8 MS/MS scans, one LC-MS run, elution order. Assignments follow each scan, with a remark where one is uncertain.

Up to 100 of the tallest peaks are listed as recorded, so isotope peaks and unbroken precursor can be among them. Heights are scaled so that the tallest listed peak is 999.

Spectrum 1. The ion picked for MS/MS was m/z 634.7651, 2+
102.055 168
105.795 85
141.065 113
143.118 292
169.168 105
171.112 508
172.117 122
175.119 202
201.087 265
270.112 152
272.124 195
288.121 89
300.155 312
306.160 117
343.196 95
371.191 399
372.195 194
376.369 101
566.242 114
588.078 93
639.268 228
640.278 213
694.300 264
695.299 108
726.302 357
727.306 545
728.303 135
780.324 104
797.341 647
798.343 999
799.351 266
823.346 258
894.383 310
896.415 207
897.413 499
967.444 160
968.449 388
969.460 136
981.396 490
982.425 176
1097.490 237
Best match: GTESAEQMEMR
Confidence in the match: 99%
Error: -1.3 ppm
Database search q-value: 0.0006
From protein: Guanylate kinase (gmk, A0A4P9C6J6)
Peak labels:
- y1, 175.119
- y2, 306.160
- y4, 566.242
- y5, 694.300
- y6, 823.346
- y7, 894.383
- b3, 288.121
- b2-H2O, 141.065
- b3-H2O, 270.112
- imm. E, 102.055
- y5 isotope, 695.299
Probably co-isolated: VAEAVASGEYDR/2 at m/z 633.80, with b2 171.112, b3 300.155, b4 371.191, y6 726.302, y7 797.341, y8 896.415, y9 967.444

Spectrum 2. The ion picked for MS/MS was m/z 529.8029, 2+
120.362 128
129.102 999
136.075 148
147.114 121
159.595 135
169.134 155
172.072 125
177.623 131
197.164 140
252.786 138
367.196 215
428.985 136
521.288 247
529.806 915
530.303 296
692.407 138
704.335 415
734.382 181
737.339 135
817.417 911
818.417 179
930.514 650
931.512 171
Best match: KLIEAHYGK
Confidence in the match: 99%
Error: -0.7 ppm
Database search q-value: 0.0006
From protein: Trigger factor (tig, A0A4P9CCH0)
Peak labels:
- y1, 147.114
- y3, 367.196
- y6, 704.335
- y7, 817.417
- b6, 692.407
- y1-H2O, 129.102
- p-NH3 2+, 521.288
- p 2+, 529.806
- imm. Y, 136.075
- p 2+ isotope, 530.303
- y7 isotope, 818.417

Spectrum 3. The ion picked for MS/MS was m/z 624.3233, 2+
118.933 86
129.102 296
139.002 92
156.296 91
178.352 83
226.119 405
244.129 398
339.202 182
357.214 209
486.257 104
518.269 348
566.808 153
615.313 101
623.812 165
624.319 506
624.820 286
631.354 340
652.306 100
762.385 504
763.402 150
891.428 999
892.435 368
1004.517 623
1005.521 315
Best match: DKIEMIGNATR
Confidence in the match: 99%
Error: -1.5 ppm
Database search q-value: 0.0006
From protein: Phosphate butyryltransferase (CPZ25_017115, A0A4P9CBH7)
Peak labels:
- y5, 518.269
- y6, 631.354
- y7, 762.385
- y8, 891.428
- y9, 1004.517
- y10 2+, 566.808
- b2, 244.129
- b3, 357.214
- b4, 486.257
- b2-H2O, 226.119
- b3-H2O, 339.202
- p-H2O 2+, 615.313
- p 2+, 624.319
- p 2+ isotope, 624.820
- y8 isotope, 892.435
- y9 isotope, 1005.521

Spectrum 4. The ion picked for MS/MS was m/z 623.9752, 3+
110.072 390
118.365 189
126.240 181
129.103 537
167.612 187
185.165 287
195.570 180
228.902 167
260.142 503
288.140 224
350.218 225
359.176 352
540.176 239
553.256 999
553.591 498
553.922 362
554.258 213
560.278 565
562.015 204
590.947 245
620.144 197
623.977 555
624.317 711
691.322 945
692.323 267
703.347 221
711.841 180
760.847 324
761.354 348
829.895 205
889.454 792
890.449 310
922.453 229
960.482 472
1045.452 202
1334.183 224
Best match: VLHDASLADEKMAENAR
Confidence in the match: 90%
Error: -0.7 ppm
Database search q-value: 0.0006
From protein: ATPase (CPZ25_003350, A0A4P9C534)
Peak labels:
- y5, 560.278
- y6, 691.322
- y13 2+, 703.347
- y14 2+, 760.847
- y15 3+, 553.256
- b3, 350.218
- b9, 922.453
- y9-H2O, 1045.452
- a2, 185.165
- p 3+, 623.977
- imm. H, 110.072
- y15 3+ isotope, 553.591
- y15 3+ 2nd isotope, 553.922
- y15 3+ 3rd isotope, 554.258
- p 3+ isotope, 624.317
- y6 isotope, 692.323
- y14 2+ isotope, 761.354

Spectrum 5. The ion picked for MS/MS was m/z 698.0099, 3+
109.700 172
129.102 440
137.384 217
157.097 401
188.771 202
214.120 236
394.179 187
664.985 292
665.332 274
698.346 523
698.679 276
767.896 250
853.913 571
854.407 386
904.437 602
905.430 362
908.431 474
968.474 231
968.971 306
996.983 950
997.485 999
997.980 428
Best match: VGGATGDKGLQAEGMMDKAAGK
Confidence in the match: 90%
Error: -0.5 ppm
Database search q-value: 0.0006
From protein: CsbD family protein (CPZ25_002860, A0A4P9C4G3)
Peak labels:
- y9, 908.431
- y15 2+, 767.896
- y17 2+, 853.913
- y18 2+, 904.437
- y20 2+, 968.474
- y21 2+, 996.983
- y21 3+, 664.985
- b2, 157.097
- b3, 214.120
- a2, 129.102
- y17 2+ isotope, 854.407
- y20 2+ isotope, 968.971
- y21 2+ isotope, 997.485
- y21 2+ 2nd isotope, 997.980

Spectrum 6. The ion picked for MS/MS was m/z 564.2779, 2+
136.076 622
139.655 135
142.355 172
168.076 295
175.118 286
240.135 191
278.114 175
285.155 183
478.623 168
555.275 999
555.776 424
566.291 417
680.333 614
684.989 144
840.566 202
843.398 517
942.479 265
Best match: QGVYNYIDR
Confidence in the match: 99%
Error: +0.5 ppm
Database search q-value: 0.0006
From protein: Lactate utilization protein (CPZ25_015360, A0A4P9CAM1)
Peak labels:
- y1, 175.118
- y4, 566.291
- y5, 680.333
- y6, 843.398
- b3, 285.155
- b2-H2O, 168.076
- p-H2O 2+, 555.275
- internal YN, 278.114
- imm. Y, 136.076
- p-H2O 2+ isotope, 555.776

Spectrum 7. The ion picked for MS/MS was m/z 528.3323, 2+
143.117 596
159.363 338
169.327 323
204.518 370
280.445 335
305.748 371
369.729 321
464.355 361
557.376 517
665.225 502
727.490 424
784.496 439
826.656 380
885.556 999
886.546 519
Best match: AVTGGLGLIVR
Confidence in the match: 90%
Error: +0.2 ppm
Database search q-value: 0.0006
From protein: DegV family protein (CPZ25_018650, A0A4P9CC38)
Peak labels:
- y5, 557.376
- y7, 727.490
- y8, 784.496
- y9, 885.556
- a2, 143.117

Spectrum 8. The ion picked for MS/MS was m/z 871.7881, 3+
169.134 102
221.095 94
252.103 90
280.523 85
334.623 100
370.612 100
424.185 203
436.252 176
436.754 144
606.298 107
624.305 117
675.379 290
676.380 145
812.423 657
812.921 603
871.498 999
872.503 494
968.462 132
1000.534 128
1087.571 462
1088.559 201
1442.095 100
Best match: YGAISAIGAVSPPGGDISEPVSQATLR
Confidence in the match: 60%
Peak labels:
- y6, 675.379
- y8 2+, 436.252
- y9, 1000.534
- y16 2+, 812.423
- b2, 221.095
- b12, 1087.571
- internal PPGGD, 424.185
- y8 2+ isotope, 436.754
- y6 isotope, 676.380
- y16 2+ isotope, 812.921

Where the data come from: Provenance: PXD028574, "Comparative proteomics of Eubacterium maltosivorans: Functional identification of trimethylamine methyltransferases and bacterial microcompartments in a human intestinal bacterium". Source organism: Eubacterium maltosivorans. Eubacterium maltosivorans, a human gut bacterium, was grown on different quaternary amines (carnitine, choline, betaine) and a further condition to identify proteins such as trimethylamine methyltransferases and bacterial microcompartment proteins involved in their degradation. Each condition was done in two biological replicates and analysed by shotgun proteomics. Digestion enzyme: trypsin. The spectra come from Orbitrap Exploris 480, and fragmentation was by HCD.